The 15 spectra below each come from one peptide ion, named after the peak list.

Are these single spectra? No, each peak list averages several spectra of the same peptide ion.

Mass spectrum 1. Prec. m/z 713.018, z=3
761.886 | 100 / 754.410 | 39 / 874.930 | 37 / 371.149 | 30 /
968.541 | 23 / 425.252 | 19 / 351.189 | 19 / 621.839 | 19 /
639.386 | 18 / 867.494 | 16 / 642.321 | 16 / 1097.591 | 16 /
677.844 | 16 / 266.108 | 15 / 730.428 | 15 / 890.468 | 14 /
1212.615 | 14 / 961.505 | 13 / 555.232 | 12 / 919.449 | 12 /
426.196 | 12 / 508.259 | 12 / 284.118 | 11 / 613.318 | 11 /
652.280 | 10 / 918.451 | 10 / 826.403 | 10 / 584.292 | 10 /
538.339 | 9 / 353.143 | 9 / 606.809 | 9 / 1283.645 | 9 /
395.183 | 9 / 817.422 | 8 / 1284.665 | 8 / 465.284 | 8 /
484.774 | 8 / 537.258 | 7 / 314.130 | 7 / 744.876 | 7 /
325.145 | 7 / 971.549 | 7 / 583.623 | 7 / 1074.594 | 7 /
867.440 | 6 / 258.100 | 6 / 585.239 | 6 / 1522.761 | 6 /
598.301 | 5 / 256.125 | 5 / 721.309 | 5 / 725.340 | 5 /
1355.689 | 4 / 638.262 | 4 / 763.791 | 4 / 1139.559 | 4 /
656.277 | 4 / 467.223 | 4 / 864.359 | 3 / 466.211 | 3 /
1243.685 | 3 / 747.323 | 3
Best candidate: (+42.01)-ASTSPEPAAADETIDTIHIR (secure, 99%)
Formula: C90H145N25O35; Monoisotopic mass: 2136.0335 Da; Backbone bonds with an ion: 14 of 19
What each peak is: 258.100 [internal-AAD] | 284.118 [b3-H2O] | 314.130 [internal-SPE] | 371.149 [b4-H2O] | 395.183 [internal-PEPA] | 425.252 [y3] | 426.196 [internal-PAAAD] | 465.284 [internal-TIHI] | 467.223 [internal-DTIH] | 484.774 [y8^2] | 537.258 [internal-PEPAAA] | 538.339 [y4] | 555.232 [internal-PAAADE] | 598.301 [y10-NH3^2] | 606.809 [y10^2] | 639.386 [y5] | 642.321 [y11^2] | 677.844 [y12^2] | 754.410 [y6] | 761.886 [y14^2] | 826.403 [y15^2] | 867.494 [y7] | 874.930 [y16^2] | 918.451 [y17^2] | 968.541 [y8] | 1097.591 [y9] | 1212.615 [y10] | 1283.645 [y11] | 1284.665 [y11 iso1] | 1522.761 [y14]

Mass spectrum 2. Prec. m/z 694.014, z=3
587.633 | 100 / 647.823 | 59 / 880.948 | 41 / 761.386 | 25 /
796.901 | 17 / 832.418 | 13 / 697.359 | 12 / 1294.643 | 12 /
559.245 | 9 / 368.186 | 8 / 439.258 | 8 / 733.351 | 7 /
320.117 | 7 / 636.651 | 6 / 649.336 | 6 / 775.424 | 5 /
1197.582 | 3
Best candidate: DGFPAAGAVPPMGHSTALQQK (probable, 90%)
Formula: C91H142N26O28S; Monoisotopic mass: 2079.0208 Da; Backbone bonds with an ion: 9 of 20
What each peak is: 320.117 [b3] | 368.186 [internal-PAAGA] | 559.245 [b6] | 587.633 [y18^3] | 636.651 [y19^3] | 647.823 [y12^2] | 697.359 [y13^2] | 761.386 [y15^2] | 775.424 [y7] | 796.901 [y16^2] | 832.418 [y17^2] | 880.948 [y18^2] | 1197.582 [y11] | 1294.643 [y12]

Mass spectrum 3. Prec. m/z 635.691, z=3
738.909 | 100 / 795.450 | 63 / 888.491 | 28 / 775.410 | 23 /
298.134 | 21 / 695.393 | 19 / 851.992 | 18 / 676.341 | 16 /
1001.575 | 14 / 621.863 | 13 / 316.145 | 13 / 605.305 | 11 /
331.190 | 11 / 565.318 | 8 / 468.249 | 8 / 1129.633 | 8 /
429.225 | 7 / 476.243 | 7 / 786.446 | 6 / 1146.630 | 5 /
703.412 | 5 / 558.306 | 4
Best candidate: DSLISFLQILVAHHPSK (secure, 99%)
Formula: C88H141N23O24; Monoisotopic mass: 1904.0520 Da; Backbone bonds with an ion: 13 of 16
What each peak is: 298.134 [b3-H2O] | 316.145 [b3] | 331.190 [y3] | 429.225 [b4] | 468.249 [y4] | 476.243 [internal-SFLQ] | 565.318 [y10^2] | 605.305 [y5] | 621.863 [y11^2] | 676.341 [y6] | 695.393 [y12^2] | 738.909 [y13^2] | 775.410 [y7] | 786.446 [y14-H2O^2] | 795.450 [y14^2] | 851.992 [y15^2] | 888.491 [y8] | 1001.575 [y9] | 1129.633 [y10]

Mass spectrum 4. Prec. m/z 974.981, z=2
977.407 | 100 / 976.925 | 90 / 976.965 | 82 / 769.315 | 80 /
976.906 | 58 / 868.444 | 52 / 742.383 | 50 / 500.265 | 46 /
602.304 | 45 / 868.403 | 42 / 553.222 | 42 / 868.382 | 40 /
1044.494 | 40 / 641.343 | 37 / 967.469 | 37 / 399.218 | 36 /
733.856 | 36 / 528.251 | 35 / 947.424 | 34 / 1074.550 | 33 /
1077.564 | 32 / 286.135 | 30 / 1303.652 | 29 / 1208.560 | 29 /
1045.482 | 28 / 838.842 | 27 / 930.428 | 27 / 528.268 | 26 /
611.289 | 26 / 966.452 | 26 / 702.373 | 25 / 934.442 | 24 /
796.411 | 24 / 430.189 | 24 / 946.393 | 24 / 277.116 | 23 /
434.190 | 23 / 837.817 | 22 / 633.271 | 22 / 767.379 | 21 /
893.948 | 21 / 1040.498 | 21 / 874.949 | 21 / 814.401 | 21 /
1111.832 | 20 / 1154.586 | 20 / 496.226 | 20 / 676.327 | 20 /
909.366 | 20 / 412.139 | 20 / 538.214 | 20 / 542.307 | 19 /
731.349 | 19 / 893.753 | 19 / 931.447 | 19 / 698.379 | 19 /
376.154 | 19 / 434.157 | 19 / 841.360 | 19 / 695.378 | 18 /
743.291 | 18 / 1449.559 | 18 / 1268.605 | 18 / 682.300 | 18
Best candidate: DAVLELTYNYGVTEYAK (secure, 99%)
Formula: C89H133N19O30; Monoisotopic mass: 1947.9466 Da; Backbone bonds with an ion: 9 of 16
What each peak is: 286.135 [b3] | 399.218 [b4] | 500.265 [a5] | 528.268 [b5] | 611.289 [y5] | 641.343 [b6] | 742.383 [b7] | 767.379 [y7] | 930.428 [y8] | 931.447 [y8 iso1] | 966.452 [prec-NH3^2] | 1044.494 [y9] | 1045.482 [y9 iso1]

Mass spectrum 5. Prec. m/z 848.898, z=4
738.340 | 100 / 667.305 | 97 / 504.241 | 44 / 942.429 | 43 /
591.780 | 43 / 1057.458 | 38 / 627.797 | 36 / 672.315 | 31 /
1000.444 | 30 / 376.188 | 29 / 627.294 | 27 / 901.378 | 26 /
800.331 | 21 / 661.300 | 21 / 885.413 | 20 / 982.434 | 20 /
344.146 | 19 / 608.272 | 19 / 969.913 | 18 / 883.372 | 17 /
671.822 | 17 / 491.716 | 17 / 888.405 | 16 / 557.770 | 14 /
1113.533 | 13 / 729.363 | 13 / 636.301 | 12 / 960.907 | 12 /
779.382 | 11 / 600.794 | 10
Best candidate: ATMEHVMTVLSAAITNQYTC(+57.02)LDGFAYQSGGR (probable, 90%)
Formula: C145H226N40O48S3; Monoisotopic mass: 3391.5635 Da; Backbone bonds with an ion: 13 of 30
What each peak is: 344.146 [internal-TNQ] | 376.188 [y4] | 491.716 [b9-H2O^2] | 504.241 [y5] | 591.780 [b11-H2O^2] | 627.294 [b12-H2O^2] | 627.797 [b12-H2O^2 iso1] | 636.301 [b12^2] | 667.305 [y6] | 671.822 [b13^2] | 738.340 [y7] | 800.331 [b7] | 883.372 [b8-H2O] | 885.413 [y8] | 901.378 [b8] | 942.429 [y9] | 960.907 [y17-NH3^2] | 982.434 [b9-H2O] | 1000.444 [b9] | 1057.458 [y10] | 1113.533 [b10]

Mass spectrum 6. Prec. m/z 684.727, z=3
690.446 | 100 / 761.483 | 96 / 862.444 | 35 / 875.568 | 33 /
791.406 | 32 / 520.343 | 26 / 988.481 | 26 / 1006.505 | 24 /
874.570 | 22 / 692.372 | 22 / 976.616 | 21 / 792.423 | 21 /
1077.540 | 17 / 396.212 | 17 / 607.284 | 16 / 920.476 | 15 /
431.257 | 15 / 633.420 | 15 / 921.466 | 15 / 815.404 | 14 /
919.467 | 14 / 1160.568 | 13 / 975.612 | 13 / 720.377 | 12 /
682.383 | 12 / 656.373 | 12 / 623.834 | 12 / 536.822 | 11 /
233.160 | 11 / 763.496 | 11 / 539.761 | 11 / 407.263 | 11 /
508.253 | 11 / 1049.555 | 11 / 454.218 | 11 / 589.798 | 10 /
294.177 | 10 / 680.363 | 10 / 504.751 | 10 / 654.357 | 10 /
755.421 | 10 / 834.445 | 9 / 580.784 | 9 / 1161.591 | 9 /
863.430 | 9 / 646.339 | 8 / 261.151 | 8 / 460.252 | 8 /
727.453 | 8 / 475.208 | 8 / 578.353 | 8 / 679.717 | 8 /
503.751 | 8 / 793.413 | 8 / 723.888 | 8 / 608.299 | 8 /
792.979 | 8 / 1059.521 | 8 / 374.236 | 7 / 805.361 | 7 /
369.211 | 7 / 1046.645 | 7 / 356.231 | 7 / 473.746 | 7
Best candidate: AIMHPGIAAGSATLAGIILFK (secure, 99%)
Formula: C95H158N24O24S; Monoisotopic mass: 2051.1602 Da; Backbone bonds with an ion: 14 of 20
What each peak is: 294.177 [y2] | 374.236 [internal-ILF] | 396.212 [b8^2] | 407.263 [y3] | 503.751 [b11^2] | 520.343 [y4] | 580.784 [b13-H2O^2] | 589.798 [b13^2] | 607.284 [b6] | 633.420 [y5] | 646.339 [b14^2] | 690.446 [y6] | 720.377 [b7] | 761.483 [y7] | 791.406 [b8] | 792.423 [b8 iso1] | 793.413 [b8 iso2] | 834.445 [a9] | 862.444 [b9] | 874.570 [y8] | 919.467 [b10] | 920.476 [b10 iso1] | 921.466 [b10 iso2] | 975.612 [y9] | 988.481 [b11-H2O] | 1006.505 [b11] | 1046.645 [y10] | 1049.555 [a12] | 1059.521 [b12-H2O] | 1077.540 [b12] | 1160.568 [b13-H2O] | 1161.591 [b13-H2O iso1]

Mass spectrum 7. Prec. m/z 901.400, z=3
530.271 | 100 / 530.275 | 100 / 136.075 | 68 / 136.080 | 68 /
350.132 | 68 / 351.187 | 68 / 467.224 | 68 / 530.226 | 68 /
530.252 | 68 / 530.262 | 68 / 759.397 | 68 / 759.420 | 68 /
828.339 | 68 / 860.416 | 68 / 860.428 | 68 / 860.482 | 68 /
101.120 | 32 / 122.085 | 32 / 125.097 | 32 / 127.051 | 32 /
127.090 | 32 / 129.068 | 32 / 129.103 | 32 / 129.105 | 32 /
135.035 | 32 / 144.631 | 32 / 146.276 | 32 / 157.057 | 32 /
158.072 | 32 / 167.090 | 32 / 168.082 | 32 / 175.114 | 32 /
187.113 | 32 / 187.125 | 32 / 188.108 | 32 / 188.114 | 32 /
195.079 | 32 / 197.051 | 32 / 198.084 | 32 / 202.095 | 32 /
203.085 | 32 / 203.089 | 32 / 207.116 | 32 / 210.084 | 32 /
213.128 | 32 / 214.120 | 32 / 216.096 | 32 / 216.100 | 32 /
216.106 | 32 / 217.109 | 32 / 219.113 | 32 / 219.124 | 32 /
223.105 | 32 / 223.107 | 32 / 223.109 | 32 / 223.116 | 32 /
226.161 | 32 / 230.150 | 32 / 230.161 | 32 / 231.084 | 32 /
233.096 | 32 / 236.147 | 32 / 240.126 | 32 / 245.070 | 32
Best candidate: AGSYSDSNVQM(+15.99)VGDNSDVTTKPEER (probable, 90%)
Formula: C108H172N32O47S; Monoisotopic mass: 2701.1773 Da; Backbone bonds with an ion: 7 of 24
What each peak is: 129.068 [b2] | 136.075 [imm Y] | 175.114 [y1] | 188.108 [a3] | 198.084 [b3-H2O] | 216.100 [b3] | 217.109 [y3^2] | 530.252 [y4] | 759.397 [y6] | 860.428 [y7]

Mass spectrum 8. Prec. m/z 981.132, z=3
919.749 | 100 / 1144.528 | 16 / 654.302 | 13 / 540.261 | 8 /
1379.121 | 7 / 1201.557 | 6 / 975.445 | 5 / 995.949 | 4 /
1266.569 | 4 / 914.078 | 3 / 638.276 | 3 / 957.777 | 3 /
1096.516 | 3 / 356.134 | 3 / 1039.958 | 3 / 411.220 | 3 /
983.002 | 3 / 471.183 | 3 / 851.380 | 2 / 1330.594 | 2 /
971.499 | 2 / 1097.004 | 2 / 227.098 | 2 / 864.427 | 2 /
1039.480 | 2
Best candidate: ALPEENPLSFAAQAAIHQAYC(+57.02)DAYYK (probable, 90%)
Formula: C133H193N33O41S; Monoisotopic mass: 2940.3752 Da; Backbone bonds with an ion: 7 of 25
What each peak is: 411.220 [b4] | 540.261 [b5] | 654.302 [b6] | 851.380 [y14^2] | 919.749 [y24^3] | 975.445 [prec-NH3^3] | 995.949 [y17^2] | 1144.528 [y20^2] | 1201.557 [y21^2] | 1330.594 [y23^2] | 1379.121 [y24^2]

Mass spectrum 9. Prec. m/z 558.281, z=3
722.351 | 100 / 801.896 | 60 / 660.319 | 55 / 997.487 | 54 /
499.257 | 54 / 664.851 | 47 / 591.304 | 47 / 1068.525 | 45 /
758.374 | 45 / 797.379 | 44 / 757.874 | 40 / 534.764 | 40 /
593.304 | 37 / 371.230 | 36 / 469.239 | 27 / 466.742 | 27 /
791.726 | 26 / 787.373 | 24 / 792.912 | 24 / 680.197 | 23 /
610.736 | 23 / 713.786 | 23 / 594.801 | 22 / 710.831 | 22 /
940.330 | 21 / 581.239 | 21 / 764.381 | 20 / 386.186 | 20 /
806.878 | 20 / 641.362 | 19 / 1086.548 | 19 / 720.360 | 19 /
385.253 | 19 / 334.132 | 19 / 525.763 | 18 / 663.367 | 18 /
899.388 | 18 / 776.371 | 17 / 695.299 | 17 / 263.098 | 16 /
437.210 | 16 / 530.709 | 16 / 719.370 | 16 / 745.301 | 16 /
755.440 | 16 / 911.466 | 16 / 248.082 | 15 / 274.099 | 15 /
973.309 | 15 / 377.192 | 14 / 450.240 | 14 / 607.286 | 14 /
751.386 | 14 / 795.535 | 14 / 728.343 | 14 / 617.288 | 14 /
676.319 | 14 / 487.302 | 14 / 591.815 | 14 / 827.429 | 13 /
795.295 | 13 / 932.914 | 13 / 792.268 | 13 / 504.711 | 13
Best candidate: ASADFLASLHDLAADR (secure, 99%)
Formula: C72H113N21O25; Monoisotopic mass: 1671.8216 Da; Backbone bonds with an ion: 8 of 15
What each peak is: 274.099 [internal-SAD] | 334.132 [internal-ADF] | 437.210 [internal-HDLA] | 499.257 [y9^2] | 525.763 [y10-H2O^2] | 534.764 [y10^2] | 591.304 [y11^2] | 591.815 [y11^2 iso1] | 660.319 [y6] | 664.851 [y12^2] | 676.319 [b7] | 722.351 [y13^2] | 757.874 [y14^2] | 758.374 [y14^2 iso1] | 797.379 [y7] | 997.487 [y9] | 1068.525 [y10]

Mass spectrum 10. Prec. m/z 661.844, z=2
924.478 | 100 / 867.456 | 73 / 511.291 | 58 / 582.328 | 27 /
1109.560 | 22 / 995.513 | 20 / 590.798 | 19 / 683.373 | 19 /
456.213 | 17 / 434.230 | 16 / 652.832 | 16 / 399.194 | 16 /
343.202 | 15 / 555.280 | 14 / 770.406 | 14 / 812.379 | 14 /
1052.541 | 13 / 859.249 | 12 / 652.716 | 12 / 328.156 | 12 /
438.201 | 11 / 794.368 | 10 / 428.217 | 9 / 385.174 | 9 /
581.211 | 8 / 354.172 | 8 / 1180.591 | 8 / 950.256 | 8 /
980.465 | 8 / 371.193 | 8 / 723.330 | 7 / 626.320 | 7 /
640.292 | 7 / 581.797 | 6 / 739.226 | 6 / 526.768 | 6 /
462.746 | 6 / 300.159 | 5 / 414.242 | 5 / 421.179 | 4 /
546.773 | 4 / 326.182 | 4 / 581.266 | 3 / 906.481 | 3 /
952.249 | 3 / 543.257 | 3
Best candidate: AAAGGAGPSTAPAPAR (secure, 99%)
Formula: C55H91N19O19; Monoisotopic mass: 1321.6739 Da; Backbone bonds with an ion: 13 of 15
What each peak is: 300.159 [a5] | 326.182 [y3-NH3] | 328.156 [b5] | 343.202 [y3] | 371.193 [a6] | 399.194 [b6] | 414.242 [y4] | 428.217 [a7] | 434.230 [y9^2] | 438.201 [b7-H2O] | 456.213 [b7] | 462.746 [y10^2] | 511.291 [y5] | 526.768 [y12^2] | 546.773 [y13-NH3^2] | 555.280 [y13^2] | 581.797 [y14-H2O^2] | 582.328 [y6] | 590.798 [y14^2] | 626.320 [y15^2] | 640.292 [b9] | 652.832 [prec-H2O^2] | 683.373 [y7] | 723.330 [b10-H2O] | 770.406 [y8] | 794.368 [b11-H2O] | 812.379 [b11] | 867.456 [y9] | 924.478 [y10] | 980.465 [b13] | 995.513 [y11] | 1052.541 [y12] | 1109.560 [y13] | 1180.591 [y14]

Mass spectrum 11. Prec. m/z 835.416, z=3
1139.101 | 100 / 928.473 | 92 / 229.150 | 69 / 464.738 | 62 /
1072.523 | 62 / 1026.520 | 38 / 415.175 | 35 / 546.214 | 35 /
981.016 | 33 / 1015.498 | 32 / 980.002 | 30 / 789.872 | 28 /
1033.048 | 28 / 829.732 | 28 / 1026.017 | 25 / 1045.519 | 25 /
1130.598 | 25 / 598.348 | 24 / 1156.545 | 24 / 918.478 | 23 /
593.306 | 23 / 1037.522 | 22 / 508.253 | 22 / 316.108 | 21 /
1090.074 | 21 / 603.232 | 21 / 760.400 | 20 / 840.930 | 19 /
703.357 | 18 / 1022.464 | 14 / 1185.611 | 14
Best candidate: AEDVMGPLLTEYLGSPQQQAAASK (probable, 90%)
Formula: C108H174N28O38S; Monoisotopic mass: 2503.2265 Da; Backbone bonds with an ion: 11 of 23
What each peak is: 316.108 [b3] | 415.175 [b4] | 464.738 [y9^2] | 508.253 [y10^2] | 546.214 [b5] | 593.306 [y12^2] | 603.232 [b6] | 703.357 [y7] | 789.872 [y15^2] | 829.732 [prec-NH3^3] | 928.473 [y9] | 980.002 [y19^2] | 1015.498 [y10] | 1045.519 [y20^2] | 1072.523 [y11] | 1156.545 [b11] | 1185.611 [y12]

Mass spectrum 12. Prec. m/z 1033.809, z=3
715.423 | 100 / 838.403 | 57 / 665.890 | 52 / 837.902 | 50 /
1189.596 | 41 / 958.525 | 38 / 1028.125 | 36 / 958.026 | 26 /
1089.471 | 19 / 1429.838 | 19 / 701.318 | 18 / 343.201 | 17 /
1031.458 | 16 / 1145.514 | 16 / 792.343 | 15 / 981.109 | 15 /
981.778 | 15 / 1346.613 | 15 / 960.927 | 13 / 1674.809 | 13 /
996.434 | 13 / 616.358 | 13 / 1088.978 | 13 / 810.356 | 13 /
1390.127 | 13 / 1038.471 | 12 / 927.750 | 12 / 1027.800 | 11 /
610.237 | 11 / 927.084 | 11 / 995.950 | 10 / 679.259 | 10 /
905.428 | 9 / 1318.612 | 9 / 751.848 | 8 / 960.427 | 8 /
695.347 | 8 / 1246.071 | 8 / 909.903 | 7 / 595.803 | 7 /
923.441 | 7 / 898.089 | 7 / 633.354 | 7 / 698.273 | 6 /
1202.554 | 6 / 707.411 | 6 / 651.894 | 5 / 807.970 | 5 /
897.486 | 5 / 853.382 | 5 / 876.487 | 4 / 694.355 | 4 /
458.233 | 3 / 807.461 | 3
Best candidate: ASYSGGSSLLDAATGGMATPFDYGAGHVDPAR (probable, 90%)
Formula: C133H199N37O47S; Monoisotopic mass: 3098.4040 Da; Backbone bonds with an ion: 13 of 31
What each peak is: 343.201 [y3] | 458.233 [y4] | 610.237 [b7] | 679.259 [b8-H2O] | 694.355 [y6] | 701.318 [y13^2] | 751.848 [y14^2] | 792.343 [b9-H2O] | 810.356 [b9] | 905.428 [b10-H2O] | 909.903 [y18^2] | 923.441 [b10] | 960.427 [y19^2] | 960.927 [y19^2 iso1] | 981.109 [y30^3] | 995.950 [y20^2] | 1027.800 [prec-H2O^3] | 1028.125 [prec-NH3^3] | 1031.458 [y21^2] | 1038.471 [b11] | 1088.978 [y22^2] | 1089.471 [y22^2 iso1] | 1145.514 [y23^2]

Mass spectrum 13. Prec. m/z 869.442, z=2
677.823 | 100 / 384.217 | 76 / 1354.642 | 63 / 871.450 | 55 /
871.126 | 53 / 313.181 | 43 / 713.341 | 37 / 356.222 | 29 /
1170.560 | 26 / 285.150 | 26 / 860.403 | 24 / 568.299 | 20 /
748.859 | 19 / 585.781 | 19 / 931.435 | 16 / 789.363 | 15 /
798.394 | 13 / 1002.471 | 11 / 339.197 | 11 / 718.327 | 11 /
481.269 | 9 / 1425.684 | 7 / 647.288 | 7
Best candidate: AAVAAPSPAAAAAADEVER (secure, 99%)
Formula: C73H120N22O27; Monoisotopic mass: 1736.8693 Da; Backbone bonds with an ion: 12 of 18
What each peak is: 285.150 [internal-AAAA] | 313.181 [b4] | 339.197 [internal-VAAP] | 356.222 [a5] | 384.217 [b5] | 481.269 [b6] | 568.299 [b7] | 585.781 [y12^2] | 647.288 [y5] | 677.823 [y14^2] | 713.341 [y15^2] | 718.327 [y6] | 748.859 [y16^2] | 789.363 [y7] | 798.394 [y17^2] | 860.403 [y8] | 931.435 [y9] | 1002.471 [y10] | 1170.560 [y12] | 1354.642 [y14] | 1425.684 [y15]

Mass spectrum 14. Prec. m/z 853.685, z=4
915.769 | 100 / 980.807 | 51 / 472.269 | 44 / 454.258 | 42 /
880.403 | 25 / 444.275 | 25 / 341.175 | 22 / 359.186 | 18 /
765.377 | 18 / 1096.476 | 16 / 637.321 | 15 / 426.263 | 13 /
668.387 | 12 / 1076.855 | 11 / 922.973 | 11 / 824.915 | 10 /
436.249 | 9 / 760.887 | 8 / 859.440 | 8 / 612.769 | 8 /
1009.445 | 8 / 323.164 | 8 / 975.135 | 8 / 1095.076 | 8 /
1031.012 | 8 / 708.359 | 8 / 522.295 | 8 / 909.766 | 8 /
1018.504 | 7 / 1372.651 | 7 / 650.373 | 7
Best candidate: ALSSLPVPPPSDLHQHLGDLLQSEDGADVTFR (probable, 90%)
Formula: C150H235N41O50; Monoisotopic mass: 3410.7106 Da; Backbone bonds with an ion: 11 of 31
What each peak is: 341.175 [b4-H2O] | 359.186 [b4] | 444.275 [a5] | 454.258 [b5-H2O] | 472.269 [b5] | 522.295 [y4] | 612.769 [y11^2] | 637.321 [y5] | 650.373 [b7-H2O] | 668.387 [b7] | 708.359 [y6] | 765.377 [y7] | 880.403 [y8] | 980.807 [y27^3] | 1009.445 [y9] | 1018.504 [y28^3] | 1096.476 [y10] | 1372.651 [y25^2]

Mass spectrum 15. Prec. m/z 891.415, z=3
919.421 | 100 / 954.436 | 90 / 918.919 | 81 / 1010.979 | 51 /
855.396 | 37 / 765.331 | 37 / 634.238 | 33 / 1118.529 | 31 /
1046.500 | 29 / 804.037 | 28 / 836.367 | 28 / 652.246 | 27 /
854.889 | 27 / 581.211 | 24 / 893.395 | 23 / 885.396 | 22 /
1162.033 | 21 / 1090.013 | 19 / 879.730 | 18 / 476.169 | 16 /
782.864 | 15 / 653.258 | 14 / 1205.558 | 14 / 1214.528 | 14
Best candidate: DFSSGSALAGAGSSIQHGSEHLASGDAR (probable, 90%)
Formula: C109H170N36O43; Monoisotopic mass: 2671.2222 Da; Backbone bonds with an ion: 11 of 27
What each peak is: 476.169 [b5-H2O] | 581.211 [b6] | 634.238 [b7-H2O] | 652.246 [b7] | 653.258 [b7 iso1] | 765.331 [b8] | 782.864 [y15^2] | 804.037 [y26^3] | 836.367 [b9] | 854.889 [y17^2] | 855.396 [y17^2 iso1] | 885.396 [prec-H2O^3] | 893.395 [b10] | 918.919 [y19^2] | 919.421 [y19^2 iso1] | 954.436 [y20^2] | 1010.979 [y21^2] | 1046.500 [y22^2] | 1090.013 [y23^2] | 1118.529 [y24^2] | 1162.033 [y25^2] | 1205.558 [y26^2]

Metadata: The sample originates from Zea mays. Frag. method: CID.